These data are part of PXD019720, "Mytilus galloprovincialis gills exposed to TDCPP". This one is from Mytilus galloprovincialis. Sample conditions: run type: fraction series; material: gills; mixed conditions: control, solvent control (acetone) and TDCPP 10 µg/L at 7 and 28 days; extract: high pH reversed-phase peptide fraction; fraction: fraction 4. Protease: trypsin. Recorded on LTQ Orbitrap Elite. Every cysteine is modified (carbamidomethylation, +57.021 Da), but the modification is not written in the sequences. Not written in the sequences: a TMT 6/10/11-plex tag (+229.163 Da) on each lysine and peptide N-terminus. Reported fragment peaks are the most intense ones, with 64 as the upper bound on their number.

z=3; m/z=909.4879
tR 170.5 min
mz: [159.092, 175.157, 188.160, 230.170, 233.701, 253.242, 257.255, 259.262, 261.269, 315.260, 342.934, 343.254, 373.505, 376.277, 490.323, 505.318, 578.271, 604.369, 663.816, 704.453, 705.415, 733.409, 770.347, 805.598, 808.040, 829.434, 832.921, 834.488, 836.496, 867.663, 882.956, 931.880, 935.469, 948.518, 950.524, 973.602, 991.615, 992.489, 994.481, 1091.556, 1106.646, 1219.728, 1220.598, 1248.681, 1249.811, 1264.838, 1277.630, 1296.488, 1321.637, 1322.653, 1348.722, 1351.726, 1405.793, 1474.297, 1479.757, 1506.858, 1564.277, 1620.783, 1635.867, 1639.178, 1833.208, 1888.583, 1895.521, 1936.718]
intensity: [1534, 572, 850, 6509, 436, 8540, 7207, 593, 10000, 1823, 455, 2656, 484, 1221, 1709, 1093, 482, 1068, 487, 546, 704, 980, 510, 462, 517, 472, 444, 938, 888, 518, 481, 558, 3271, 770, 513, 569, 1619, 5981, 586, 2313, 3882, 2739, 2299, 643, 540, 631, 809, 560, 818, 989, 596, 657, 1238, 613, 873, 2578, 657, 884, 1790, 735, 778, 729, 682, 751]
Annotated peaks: y1 at 376.277, y2 at 505.318, y4 at 991.615, y5 at 1106.646, y6 at 1219.728, y8 at 1506.858, b1 at 343.254, b2 at 490.323, b3 at 604.369, b4 at 733.409, b6 at 935.469, b7 at 992.489, b8 at 1091.556, b9 at 1220.598, b10 at 1321.637, y4-H2O at 973.602, a1 at 315.260, a4 at 705.415, immonium W at 159.092, cleaved tag at 230.170
Peptide call: LFNESDGVETWIDEKEK (99%)
Mods: only the fixed ones; Chemical formula: C114[13C]12H195N24[15N]3O39; Calculated monoisotopic mass: 2725.4419 Da; Protein's organism: Mytilus galloprovincialis; Order taken from the database: S5-D6, E14-K15